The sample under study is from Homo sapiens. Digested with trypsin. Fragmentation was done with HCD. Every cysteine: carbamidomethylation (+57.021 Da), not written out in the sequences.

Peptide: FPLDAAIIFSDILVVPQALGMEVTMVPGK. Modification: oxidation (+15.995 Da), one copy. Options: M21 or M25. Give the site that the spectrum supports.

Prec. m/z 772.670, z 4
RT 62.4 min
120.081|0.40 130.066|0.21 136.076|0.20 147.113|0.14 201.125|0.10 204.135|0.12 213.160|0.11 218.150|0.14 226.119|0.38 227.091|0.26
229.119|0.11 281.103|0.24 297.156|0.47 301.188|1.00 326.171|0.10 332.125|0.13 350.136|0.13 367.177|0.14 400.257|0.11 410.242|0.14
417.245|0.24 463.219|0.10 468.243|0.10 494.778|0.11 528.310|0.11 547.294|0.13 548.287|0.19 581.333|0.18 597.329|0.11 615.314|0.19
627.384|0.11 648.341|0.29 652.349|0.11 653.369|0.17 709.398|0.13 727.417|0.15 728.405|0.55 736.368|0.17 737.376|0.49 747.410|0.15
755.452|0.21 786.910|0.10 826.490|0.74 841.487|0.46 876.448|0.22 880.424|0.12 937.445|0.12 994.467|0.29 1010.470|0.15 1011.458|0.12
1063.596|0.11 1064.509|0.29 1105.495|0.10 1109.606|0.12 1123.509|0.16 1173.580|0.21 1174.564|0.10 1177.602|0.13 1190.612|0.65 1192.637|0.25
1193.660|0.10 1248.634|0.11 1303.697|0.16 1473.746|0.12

Site = M25; peptide = FPLDAAIIFSDILVVPQALGMEVTM[+15.9949]VPGK. The fragment evidence, y6 at 648.341, y7 at 747.410 and y8 at 876.448, agrees with M25 but not with M21.

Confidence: almost certain, 99%
Assignments: 120.081 = F immonium, 147.113 = y1, 201.125 = int(VT), 204.135 = y2, 213.160 = int(LV), 226.119 = int(PQ), 229.119 = int(LD), 297.156 = int(PQA), 301.188 = y3, 326.171 = int(PLD), 332.125 = int(FSD-H2O), 350.136 = int(FSD), 400.257 = y4, 410.242 = int(PQAL), 463.219 = int(IFSD), 468.243 = int(PLDAA), 547.294 = y5, 581.333 = int(PLDAAI), 615.314 = b6, 648.341 = y6, 728.405 = b7, 737.376 = y14²⁺, 747.410 = y7, 786.910 = y15²⁺, 841.487 = b8, 876.448 = y8, 1064.509 = y10, 1177.602 = y11, 1190.612 = b11, 1248.634 = y12, 1303.697 = b12, 1473.746 = y14